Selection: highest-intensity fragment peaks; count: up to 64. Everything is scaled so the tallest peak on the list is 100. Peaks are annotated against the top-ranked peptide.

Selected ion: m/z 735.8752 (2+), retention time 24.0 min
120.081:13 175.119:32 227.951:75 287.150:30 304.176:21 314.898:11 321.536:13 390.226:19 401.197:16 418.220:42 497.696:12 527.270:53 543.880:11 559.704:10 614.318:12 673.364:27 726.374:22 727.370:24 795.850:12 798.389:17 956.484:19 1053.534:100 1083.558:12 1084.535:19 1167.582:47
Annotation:
y1 +R	175.119
y6	673.364
y9 +PGE	956.484
y10 +P	1053.534
y10 2+	527.270
b2 +FR	304.176
b3 +N	418.220
b7	798.389
b11	1167.582
b2-NH3	287.150
b3-NH3	401.197
a3	390.226
parent-NH3 2+	727.370
Imm-F	120.081
Likeliest peptide: FRNPPGEGALQER
Confidence in the match: 99%
Not ruled out: -
Formula: C63H99N21O20
Calculated monoisotopic mass: 1469.7375 Da
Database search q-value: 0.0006
Source protein: Cell cycle control protein (Tmem30a, A0AAX6Q1T9)
Residues: 216-228
Precursor neutral mass: 1469.736 Da

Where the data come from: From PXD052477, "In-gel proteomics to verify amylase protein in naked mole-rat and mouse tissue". The study's record names Mus musculus and Heterocephalus glaber. Experimental condition: extract: in-gel tryptic digest. The digestion used trypsin. Fragmentation by HCD; spectra measured on Orbitrap Exploris 480.